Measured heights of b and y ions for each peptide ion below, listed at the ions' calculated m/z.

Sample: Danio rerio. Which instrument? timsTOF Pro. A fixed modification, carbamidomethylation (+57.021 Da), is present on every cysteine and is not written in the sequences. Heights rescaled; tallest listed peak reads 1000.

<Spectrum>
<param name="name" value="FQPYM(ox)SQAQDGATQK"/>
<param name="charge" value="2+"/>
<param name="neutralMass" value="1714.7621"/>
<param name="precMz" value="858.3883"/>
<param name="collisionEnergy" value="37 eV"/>
<mz_array>275.171 276.134 373.187 376.219 447.256 504.278 536.250 619.305 683.286 747.363 770.318 818.400 898.376 946.459 969.413 1033.491 1180.526 1343.590 1440.642</mz_array>
<intensity_array>955 791 134 940 328 1000 925 746 299 836 642 806 388 299 299 761 134 328 164</intensity_array>
<annotation>"y2+" "b2+" "b3+" "y3+" "y4+" "y5+" "b4+" "y6+" "b5+" "y7+" "b6+" "y8+" "b7+" "y9+" "b8+" "y10+" "y11+" "y12+" "y13+"</annotation>
</Spectrum>

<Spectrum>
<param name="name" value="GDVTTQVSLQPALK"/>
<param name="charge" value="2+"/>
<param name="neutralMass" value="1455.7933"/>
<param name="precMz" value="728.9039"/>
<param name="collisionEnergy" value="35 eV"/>
<mz_array>331.234 373.172 428.287 474.219 556.345 602.278 669.429 701.346 756.461 855.530 983.588 1084.636</mz_array>
<intensity_array>129 588 1000 435 565 294 118 294 824 459 553 247</intensity_array>
<annotation>"y3+" "b4+" "y4+" "b5+" "y5+" "b6+" "y6+" "b7+" "y7+" "y8+" "y9+" "y10+"</annotation>
</Spectrum>

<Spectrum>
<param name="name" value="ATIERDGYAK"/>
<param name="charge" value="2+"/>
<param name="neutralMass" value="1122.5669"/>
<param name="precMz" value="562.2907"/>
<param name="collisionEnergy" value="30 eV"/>
<mz_array>218.150 286.176 381.213 415.219 438.235 553.262 571.320 686.347 709.363 743.368 838.405 906.432 951.489 977.469 1052.537</mz_array>
<intensity_array>521 62 130 253 1000 199 329 596 192 815 623 534 507 404 390</intensity_array>
<annotation>"y2+" "b3+" "y3+" "b4+" "y4+" "y5+" "b5+" "b6+" "y6+" "b7+" "y7+" "b8+" "y8+" "b9+" "y9+"</annotation>
</Spectrum>

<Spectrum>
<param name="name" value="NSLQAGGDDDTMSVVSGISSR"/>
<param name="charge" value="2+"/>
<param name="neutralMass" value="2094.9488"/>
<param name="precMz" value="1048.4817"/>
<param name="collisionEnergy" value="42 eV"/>
<mz_array>315.166 349.183 443.225 462.267 514.262 519.289 571.283 606.321 705.389 743.332 858.359 891.489 973.386 1022.530 1123.578 1490.643</mz_array>
<intensity_array>444 852 871 871 759 463 222 629 833 759 871 259 1000 685 426 167</intensity_array>
<annotation>"b3+" "y3+" "b4+" "y4+" "b5+" "y5+" "b6+" "y6+" "y7+" "b8+" "b9+" "y9+" "b10+" "y10+" "y11+" "b15+"</annotation>
</Spectrum>

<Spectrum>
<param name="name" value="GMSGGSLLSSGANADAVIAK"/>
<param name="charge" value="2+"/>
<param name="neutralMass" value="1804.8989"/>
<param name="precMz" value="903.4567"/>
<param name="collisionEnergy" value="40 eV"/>
<mz_array>218.150 331.234 333.123 390.144 430.302 477.176 501.340 590.260 616.366 687.404 703.344 790.376 801.446 872.484 877.408 929.505 1016.537 1103.569 1216.653 1329.737 1473.791 1475.679</mz_array>
<intensity_array>238 381 50 182 127 77 287 304 298 50 1000 204 238 204 144 287 221 232 105 105 50 50</intensity_array>
<annotation>"y2+" "y3+" "b4+" "b5+" "y4+" "b6+" "y5+" "b7+" "y6+" "y7+" "b8+" "b9+" "y8+" "y9+" "b10+" "y10+" "y11+" "y12+" "y13+" "y14+" "y16+" "b17+"</annotation>
</Spectrum>

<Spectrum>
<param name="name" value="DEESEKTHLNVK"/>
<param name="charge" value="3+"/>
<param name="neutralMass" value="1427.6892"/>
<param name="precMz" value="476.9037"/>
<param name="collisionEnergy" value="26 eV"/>
<mz_array>245.077 246.181 305.687 356.211 360.224 374.119 420.259 473.308 478.701 484.780 528.296 535.243 592.265 592.817 610.367 641.799 657.338 711.415 819.337 839.510 956.396 968.552 1055.584 1069.480</mz_array>
<intensity_array>387 192 213 175 538 179 242 575 217 188 1000 225 300 721 454 112 354 667 38 300 38 137 62 46</intensity_array>
<annotation>"b2+" "y2+" "y5++" "y6++" "y3+" "b3+" "y7++" "y4+" "b8++" "y8++" "y9++" "b9++" "b10++" "y10++" "y5+" "b11++" "y11++" "y6+" "b7+" "y7+" "b8+" "y8+" "y9+" "b9+"</annotation>
</Spectrum>

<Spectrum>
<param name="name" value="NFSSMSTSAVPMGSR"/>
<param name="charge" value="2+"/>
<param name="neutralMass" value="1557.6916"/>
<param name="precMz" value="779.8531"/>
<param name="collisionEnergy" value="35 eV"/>
<mz_array>262.119 319.172 349.151 436.183 450.213 547.266 567.223 646.334 654.255 717.371 755.303 804.403 842.335 905.451 913.372 992.483 1012.440 1123.523 1210.555 1297.588</mz_array>
<intensity_array>123 15 114 59 95 1000 67 193 100 127 67 123 36 118 44 113 80 65 20 21</intensity_array>
<annotation>"b2+" "y3+" "b3+" "b4+" "y4+" "y5+" "b5+" "y6+" "b6+" "y7+" "b7+" "y8+" "b8+" "y9+" "b9+" "y10+" "b10+" "y11+" "y12+" "y13+"</annotation>
</Spectrum>